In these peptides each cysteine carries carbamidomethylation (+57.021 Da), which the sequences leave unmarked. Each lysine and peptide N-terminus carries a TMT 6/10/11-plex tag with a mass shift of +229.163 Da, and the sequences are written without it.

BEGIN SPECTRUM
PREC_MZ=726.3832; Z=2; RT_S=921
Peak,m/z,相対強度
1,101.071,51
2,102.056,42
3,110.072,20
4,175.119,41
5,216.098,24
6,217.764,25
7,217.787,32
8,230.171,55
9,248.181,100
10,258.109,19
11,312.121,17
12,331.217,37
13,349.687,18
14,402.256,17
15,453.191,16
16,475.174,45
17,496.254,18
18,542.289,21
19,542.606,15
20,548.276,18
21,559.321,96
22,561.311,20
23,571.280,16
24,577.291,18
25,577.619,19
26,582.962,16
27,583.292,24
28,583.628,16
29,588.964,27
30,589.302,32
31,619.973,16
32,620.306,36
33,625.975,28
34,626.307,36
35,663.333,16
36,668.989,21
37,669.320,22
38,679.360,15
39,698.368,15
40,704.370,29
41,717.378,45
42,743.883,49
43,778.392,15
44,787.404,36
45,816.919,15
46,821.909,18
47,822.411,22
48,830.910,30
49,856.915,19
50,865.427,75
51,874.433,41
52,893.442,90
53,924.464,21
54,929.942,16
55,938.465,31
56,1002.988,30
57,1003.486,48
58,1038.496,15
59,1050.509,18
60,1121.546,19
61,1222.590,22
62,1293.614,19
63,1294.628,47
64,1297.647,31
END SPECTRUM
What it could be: {"TASSSTEPSISR": "90%"}
Modifications: only the fixed ones
Mass error: +3.6 ppm
Share of listed intensity explained: 25%
Bonds covered: 4 of 11
From protein: Oxysterol-binding protein (Osbpl6, A6HMH4)
Taxon: Rattus norvegicus
Measured neutral mass: 1450.752 Da
Order taken from the database: S3-E7, P8-S11
Annotated peaks:
102.06,Imm-E
175.12,y1
230.17,cleaved tag
331.22,b1
402.26,b2
542.29,y5-17
559.32,y5
717.38,parent-18(2+)
893.44,b7
1050.51,y10
1121.55,y11

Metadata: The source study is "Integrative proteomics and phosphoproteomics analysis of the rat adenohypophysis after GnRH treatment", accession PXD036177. The biological source of the sample is Rattus norvegicus. Experimental condition: material: adenohypophysis; multiplexed conditions: negative control and GnRH (gonadorelin) treated. Proteolysis was carried out with trypsin. The spectra come from Q Exactive HF, and fragmentation was by HCD.